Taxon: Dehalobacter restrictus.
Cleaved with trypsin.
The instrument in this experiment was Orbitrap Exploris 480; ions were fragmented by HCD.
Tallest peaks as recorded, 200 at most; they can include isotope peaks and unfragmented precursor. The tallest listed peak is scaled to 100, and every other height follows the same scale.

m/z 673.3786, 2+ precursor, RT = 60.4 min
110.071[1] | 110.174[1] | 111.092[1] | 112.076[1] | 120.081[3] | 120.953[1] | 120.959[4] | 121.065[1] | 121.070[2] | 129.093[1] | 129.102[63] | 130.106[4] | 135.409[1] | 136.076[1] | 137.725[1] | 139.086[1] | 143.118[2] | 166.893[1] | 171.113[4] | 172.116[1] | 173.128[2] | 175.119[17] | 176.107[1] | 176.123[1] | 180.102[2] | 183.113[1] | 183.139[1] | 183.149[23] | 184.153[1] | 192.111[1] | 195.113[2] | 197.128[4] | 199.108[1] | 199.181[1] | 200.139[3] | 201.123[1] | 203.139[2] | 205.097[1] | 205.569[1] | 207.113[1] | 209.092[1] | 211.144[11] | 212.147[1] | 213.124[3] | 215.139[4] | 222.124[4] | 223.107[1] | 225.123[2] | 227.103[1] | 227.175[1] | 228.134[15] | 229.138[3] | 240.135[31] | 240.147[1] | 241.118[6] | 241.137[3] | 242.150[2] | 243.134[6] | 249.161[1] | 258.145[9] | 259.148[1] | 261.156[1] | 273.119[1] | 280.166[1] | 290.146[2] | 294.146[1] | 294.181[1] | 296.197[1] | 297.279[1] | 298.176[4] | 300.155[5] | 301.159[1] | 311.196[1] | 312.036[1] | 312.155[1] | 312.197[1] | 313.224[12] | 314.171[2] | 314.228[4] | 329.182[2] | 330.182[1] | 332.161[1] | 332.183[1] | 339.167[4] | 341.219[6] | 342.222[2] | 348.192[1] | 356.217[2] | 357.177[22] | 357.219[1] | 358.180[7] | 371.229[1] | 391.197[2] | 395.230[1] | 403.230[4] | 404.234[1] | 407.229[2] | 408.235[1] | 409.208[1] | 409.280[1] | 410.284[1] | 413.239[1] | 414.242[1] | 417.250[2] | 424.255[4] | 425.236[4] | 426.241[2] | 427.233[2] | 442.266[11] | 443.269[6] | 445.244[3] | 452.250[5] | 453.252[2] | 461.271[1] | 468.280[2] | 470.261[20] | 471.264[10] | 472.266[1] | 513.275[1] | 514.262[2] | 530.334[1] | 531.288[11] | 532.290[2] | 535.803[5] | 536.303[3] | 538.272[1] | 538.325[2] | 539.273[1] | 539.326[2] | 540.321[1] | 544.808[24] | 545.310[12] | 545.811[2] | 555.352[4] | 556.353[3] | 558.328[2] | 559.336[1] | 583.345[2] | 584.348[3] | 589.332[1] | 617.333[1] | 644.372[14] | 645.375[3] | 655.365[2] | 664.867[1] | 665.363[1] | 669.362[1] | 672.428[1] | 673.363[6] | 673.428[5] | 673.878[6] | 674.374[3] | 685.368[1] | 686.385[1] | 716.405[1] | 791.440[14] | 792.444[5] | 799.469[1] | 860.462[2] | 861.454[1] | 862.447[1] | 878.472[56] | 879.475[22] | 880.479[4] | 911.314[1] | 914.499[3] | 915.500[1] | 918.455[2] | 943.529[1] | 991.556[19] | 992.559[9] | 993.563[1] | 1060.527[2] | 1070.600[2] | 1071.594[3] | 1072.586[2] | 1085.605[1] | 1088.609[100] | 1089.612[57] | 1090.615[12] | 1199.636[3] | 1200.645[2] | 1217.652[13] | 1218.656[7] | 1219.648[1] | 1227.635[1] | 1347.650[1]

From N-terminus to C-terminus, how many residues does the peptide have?
11 residues long.

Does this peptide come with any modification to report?
Modifications to report: none.

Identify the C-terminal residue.
Arginine, written R.

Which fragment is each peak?
175.119: y1; 290.146: y2; 403.230: y3; 531.288: y4; 644.372: y5; 791.440: y6; 878.472: y7; 991.556: y8; 1088.609: y9; 544.808: y9 2+; 1217.652: y10; 258.145: b2; 468.280: b4; 943.529: b8; 273.119: y2-NH3; 513.275: y4-H2O; 514.262: y4-NH3; 860.462: y7-H2O; 861.454: y7-NH3; 1070.600: y9-H2O; 535.803: y9-H2O 2+; 1199.636: y10-H2O; 240.135: b2-H2O; 241.118: b2-NH3; 664.867: p-NH3 2+; 173.128: int LS-CO; 183.113: int LS-H2O; 183.149: int PL-CO; 199.108: int EP-CO; 201.123: int LS; 209.092: int EP-H2O; 211.144: int PL; 227.103: int EP; 242.150: int LQ; 280.166: int PLS-H2O; 298.176: int PLS; 330.182: int LSF-H2O; 348.192: int LSF; 357.177: int QID; 445.244: int PLSF; 470.261: int LQID; 558.328: int PLSFL; 686.385: int PLSFLQ; 120.081: imm. F; 176.123: y1 iso1; 184.153: int PL-CO iso1; 212.147: int PL iso1; 241.137: b2-H2O iso1; 259.148: b2 iso1; 358.180: int QID iso1; 404.234: y3 iso1; 471.264: int LQID iso1; 472.266: int LQID iso2; 532.290: y4 iso1; 536.303: y9-H2O 2+ iso1; 545.310: y9 2+ iso1; 545.811: y9 2+ iso2; 559.336: int PLSFL iso1; 645.375: y5 iso1; 665.363: p-NH3 2+ iso1; 792.444: y6 iso1; 879.475: y7 iso1; 880.479: y7 iso2; 992.559: y8 iso1; 993.563: y8 iso2; 1089.612: y9 iso1; 1090.615: y9 iso2; 1200.645: y10-H2O iso1; 1218.656: y10 iso1

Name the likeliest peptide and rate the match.
KEPLSFLQIDR (prob. 99%)